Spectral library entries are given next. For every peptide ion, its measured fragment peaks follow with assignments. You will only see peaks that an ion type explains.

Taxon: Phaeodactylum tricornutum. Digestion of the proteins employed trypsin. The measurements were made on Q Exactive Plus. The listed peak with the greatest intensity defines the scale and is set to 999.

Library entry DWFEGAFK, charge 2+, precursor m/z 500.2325
[84.081,210] = immonium K-NH3
[88.040,101] = a1
[102.055,90] = immonium E
[120.080,563] = immonium F
[129.102,274] = y1-H2O
[130.086,122] = y1-NH3
[147.112,269] = y1
[159.091,166] = immonium W
[258.107,78] = internal-EGA
[274.117,999] = a2
[277.117,91] = internal-FE
[284.102,213] = b2-H2O
[294.180,405] = y2
[302.111,204] = b2
[334.137,218] = internal-FEG
[365.216,70] = y3
[422.238,266] = y4
[551.280,169] = y5
[698.346,475] = y6
Match confidence: confident

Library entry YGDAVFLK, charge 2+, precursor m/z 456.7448
[72.081,83] = immonium V
[84.081,59] = immonium K-NH3
[86.097,145] = immonium L/I
[120.081,89] = immonium F
[129.102,85] = y1-H2O
[130.086,54] = y1-NH3
[136.076,999] = immonium Y
[147.113,115] = y1
[193.097,50] = a2
[221.092,44] = b2
[242.186,22] = y2-H2O
[244.092,52] = internal-GDA
[260.196,73] = y2
[286.139,50] = internal-DAV
[318.181,23] = internal-AVF
[336.118,26] = b3
[343.161,47] = internal-GDAV
[407.264,85] = y3
[433.206,19] = internal-DAVF
[506.333,19] = y4
[577.369,32] = y5
[692.395,26] = y6
[749.417,79] = y7
Match confidence: confident